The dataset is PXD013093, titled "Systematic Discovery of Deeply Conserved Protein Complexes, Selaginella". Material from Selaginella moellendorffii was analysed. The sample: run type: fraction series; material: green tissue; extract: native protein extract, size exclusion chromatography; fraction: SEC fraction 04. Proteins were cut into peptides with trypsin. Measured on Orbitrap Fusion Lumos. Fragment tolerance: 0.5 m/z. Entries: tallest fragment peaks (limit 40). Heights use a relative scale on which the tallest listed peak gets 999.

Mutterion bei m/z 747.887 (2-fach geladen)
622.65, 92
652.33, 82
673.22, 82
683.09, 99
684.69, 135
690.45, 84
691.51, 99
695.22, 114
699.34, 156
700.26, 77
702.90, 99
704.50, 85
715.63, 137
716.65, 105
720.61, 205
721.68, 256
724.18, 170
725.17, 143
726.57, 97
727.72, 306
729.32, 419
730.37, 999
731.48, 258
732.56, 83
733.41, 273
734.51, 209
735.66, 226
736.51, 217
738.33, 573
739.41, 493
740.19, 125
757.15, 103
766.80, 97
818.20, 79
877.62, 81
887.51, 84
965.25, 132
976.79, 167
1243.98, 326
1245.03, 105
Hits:
- NHPAVGTSSAAAAGGVK	fairly high
Elemental formula: C62H103N21O22
Monoisotopic mass: 1493.7587 Da
Share of listed intensity explained: 9%
Backbone bonds with an ion: 2 of 16
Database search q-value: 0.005
Protein: Uncharacterized protein (SELMODRAFT_81986, D8QZK9)
Species: Selaginella moellendorffii
Order not fixed by the main ion series: N1-H2, P3-V5, G6-K17
Assigned peaks:
622.65, 92 <y_15(2+)>
652.33, 82 <unknown>
673.22, 82 <unknown>
683.09, 99 <unknown>
684.69, 135 <unknown>
690.45, 84 <unknown>
691.51, 99 <unknown>
695.22, 114 <unknown>
699.34, 156 <unknown>
700.26, 77 <unknown>
702.90, 99 <unknown>
704.50, 85 <unknown>
715.63, 137 <unknown>
716.65, 105 <unknown>
720.61, 205 <unknown>
721.68, 256 <unknown>
724.18, 170 <unknown>
725.17, 143 <unknown>
726.57, 97 <unknown>
727.72, 306 <unknown>
729.32, 419 <unknown>
730.37, 999 <unknown>
731.48, 258 <unknown>
732.56, 83 <unknown>
733.41, 273 <unknown>
734.51, 209 <unknown>
735.66, 226 <unknown>
736.51, 217 <unknown>
738.33, 573 <unknown>
739.41, 493 <unknown>
740.19, 125 <unknown>
757.15, 103 <unknown>
766.80, 97 <unknown>
818.20, 79 <unknown>
877.62, 81 <unknown>
887.51, 84 <unknown>
965.25, 132 <unknown>
976.79, 167 <y_12>
1243.98, 326 <y_15>
1245.03, 105 <y_15 M+1>